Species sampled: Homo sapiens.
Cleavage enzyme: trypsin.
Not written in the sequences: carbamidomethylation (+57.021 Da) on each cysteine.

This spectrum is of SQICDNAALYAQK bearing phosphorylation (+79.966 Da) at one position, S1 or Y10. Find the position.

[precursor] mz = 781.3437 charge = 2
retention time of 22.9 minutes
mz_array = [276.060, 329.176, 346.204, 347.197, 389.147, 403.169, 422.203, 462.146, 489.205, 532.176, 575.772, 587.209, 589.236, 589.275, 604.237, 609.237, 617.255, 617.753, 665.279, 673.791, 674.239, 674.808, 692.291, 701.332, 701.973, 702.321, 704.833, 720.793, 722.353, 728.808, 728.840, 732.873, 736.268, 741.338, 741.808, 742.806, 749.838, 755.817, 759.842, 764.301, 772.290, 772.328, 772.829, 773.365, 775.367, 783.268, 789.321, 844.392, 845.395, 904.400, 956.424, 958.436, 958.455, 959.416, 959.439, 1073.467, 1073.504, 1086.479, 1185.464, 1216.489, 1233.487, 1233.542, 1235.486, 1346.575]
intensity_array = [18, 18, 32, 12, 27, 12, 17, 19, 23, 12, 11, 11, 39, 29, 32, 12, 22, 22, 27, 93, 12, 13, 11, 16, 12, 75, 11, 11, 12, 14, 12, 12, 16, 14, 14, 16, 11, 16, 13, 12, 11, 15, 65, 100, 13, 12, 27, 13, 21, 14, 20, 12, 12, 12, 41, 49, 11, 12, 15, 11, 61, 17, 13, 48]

With the modification on Y10 there is a fit to y11++ at 673.791, y5 at 702.321 and y6 at 773.365; with it on S1 there is not. The peptide is SQICDNAALY(ph)AQK; the site is Y10.

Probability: 0.99
Labelled peaks: 346.20 y3, 589.24 y4, 702.32 y5, 773.37 y6, 844.39 y7, 958.44 y8, 1073.47 y9, 1233.49 y10, 617.26 y10++, 1346.58 y11, 673.79 y11++, 329.18 b3, 489.21 b4, 604.24 b5, 789.32 b7, 1216.49 b10, 665.28 y11-NH3++, 728.81 y12-H2O++, 587.21 b5-NH3, 772.29 b7-NH3, 956.42 b9-NH3, 772.33 p-H2O++, 772.83 p-NH3++, 389.15 int. ICD, 617.75 y10++ isotope